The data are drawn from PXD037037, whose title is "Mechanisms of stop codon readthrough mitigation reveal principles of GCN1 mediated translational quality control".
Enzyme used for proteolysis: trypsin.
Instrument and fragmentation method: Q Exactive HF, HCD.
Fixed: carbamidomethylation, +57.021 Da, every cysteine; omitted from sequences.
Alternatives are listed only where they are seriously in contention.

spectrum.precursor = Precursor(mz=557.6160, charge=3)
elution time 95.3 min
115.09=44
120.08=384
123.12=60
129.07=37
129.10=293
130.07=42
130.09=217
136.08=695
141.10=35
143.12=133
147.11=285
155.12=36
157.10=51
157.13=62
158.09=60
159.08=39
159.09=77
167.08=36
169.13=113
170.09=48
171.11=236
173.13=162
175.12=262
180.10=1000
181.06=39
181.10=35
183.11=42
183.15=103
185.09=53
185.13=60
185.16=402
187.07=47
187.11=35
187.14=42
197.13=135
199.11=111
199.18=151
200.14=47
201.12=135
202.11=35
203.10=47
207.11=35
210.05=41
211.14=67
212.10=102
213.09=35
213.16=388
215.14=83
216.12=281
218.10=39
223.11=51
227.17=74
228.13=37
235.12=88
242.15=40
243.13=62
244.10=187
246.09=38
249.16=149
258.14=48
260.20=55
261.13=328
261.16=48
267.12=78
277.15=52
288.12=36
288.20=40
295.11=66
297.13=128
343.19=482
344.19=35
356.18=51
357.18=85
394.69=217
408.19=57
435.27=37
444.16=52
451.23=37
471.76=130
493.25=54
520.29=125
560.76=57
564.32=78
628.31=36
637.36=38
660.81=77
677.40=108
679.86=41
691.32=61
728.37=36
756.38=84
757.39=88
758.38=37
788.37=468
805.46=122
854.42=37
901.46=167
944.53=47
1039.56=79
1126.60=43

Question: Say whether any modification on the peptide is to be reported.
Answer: Nope.

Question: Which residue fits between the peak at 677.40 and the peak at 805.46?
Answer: Spacing 128.06 -> glutamine (Q), residue mass 128.06.

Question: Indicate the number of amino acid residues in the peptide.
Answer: A total of 14 residues.

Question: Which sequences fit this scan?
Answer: TPNMTSPHQIEFLR (confidence 0.99)

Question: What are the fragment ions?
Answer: imm(F) 120.08 | y1-NH3 158.09 | a2 171.11 | y1 175.12 | b2-H2O 181.10 | b2 199.11 | y2 288.20 | y3 435.27 | y7^2+ 471.76 | y8^2+ 520.29 | y4 564.32 | y5 677.40 | y6 805.46 | y8 1039.56 | y9 1126.60

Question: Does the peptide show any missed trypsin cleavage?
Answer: No.

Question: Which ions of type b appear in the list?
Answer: b2.